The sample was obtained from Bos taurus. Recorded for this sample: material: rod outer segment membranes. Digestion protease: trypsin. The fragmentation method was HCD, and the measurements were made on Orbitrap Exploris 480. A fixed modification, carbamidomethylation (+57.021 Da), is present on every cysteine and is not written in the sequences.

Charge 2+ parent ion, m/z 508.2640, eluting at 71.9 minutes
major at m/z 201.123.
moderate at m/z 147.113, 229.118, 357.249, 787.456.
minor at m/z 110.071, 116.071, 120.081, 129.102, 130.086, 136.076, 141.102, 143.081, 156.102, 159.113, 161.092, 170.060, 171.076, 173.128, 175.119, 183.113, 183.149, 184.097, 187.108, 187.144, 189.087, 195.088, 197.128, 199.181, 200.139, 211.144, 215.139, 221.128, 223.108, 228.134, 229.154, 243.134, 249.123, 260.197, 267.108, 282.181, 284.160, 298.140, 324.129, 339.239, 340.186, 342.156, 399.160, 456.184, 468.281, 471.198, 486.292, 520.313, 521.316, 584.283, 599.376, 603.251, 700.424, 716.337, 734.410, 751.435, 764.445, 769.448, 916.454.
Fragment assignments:
399.160,y3 +HEN
456.184,y4 +G
603.251,y5 +F
716.337,y6 +L
916.454,y8 +SI
187.108,b2 +VS
282.181,b3-H2O
159.113,a2
110.071,immonium H
120.081,immonium F
Possible sequences:
#1 VSILFGHEN [very likely, 90%]
Modifications: none; Formula: C46H70N12O14; Precursor mass error: +0.0 ppm; Backbone bonds with an ion: 6 of 8; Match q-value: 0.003; Residues the ladder does not order: H7-N9